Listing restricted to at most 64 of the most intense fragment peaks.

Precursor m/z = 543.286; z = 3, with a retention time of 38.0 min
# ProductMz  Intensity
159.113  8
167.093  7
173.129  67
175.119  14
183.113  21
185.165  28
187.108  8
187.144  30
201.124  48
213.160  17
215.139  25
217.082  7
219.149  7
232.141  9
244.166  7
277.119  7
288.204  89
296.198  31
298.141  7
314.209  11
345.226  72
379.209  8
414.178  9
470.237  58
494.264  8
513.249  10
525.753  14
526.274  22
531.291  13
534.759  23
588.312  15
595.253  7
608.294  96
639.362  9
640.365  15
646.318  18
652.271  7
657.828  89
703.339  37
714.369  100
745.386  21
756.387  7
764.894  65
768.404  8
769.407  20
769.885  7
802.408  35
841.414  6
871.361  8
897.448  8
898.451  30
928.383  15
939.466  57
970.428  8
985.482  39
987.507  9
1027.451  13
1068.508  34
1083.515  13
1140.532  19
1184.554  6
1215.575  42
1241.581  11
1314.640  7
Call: VTLVFEHVD(+57.02)QDLR, 0.35; else VTLVFEHVDQD(+57.02)LR, 0.30; else VTLVFEH(+57.02)VDQDLR, 0.05; else another sequence or form, 0.30
The doubt is over which residue is modified.
Neutral mass: 1626.836 Da
Fragment ions, assuming the first: 173.13 -> a2+, 175.12 -> y1+, 183.11 -> b2-H2O+, 185.17 -> int LV-CO, 187.14 -> int TL-CO, 201.12 -> b2+, 213.16 -> int LV, 215.14 -> int TL, 277.12 -> int FE, 288.20 -> y2+, 296.20 -> b3-H2O+, 314.21 -> b3+, 414.18 -> int FEH, 470.24 -> y7++, 513.25 -> int VFEH, 525.75 -> y8-H2O++, 531.29 -> y4+, 534.76 -> y8++, 608.29 -> y9++, 657.83 -> y10++, 703.34 -> y5+, 714.37 -> y11++, 756.39 -> y12-NH3++, 764.89 -> y12++, 802.41 -> y6+, 939.47 -> y7+, 1068.51 -> y8+, 1215.58 -> y9+, 1314.64 -> y10+

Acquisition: organism=Homo sapiens. HEK-293T cells transfected with Flag-CDK4 or Flag empty vector for 48 h, NP-40 lysis, Flag M2-agarose immunoprecipitation, SDS-PAGE, in-gel digestion; Orbitrap Fusion Lumos LC-MS/MS. The sample: strain: HEK-293T; material: cells; genotype: Flag-CDK4 overexpression; treatment: anti-Flag immunoprecipitation; time: 48 h after transfection; extract: Flag M2-agarose pull-down, SDS-PAGE. The digest was prepared with trypsin. Which instrument and fragmentation? Orbitrap Fusion Lumos and HCD.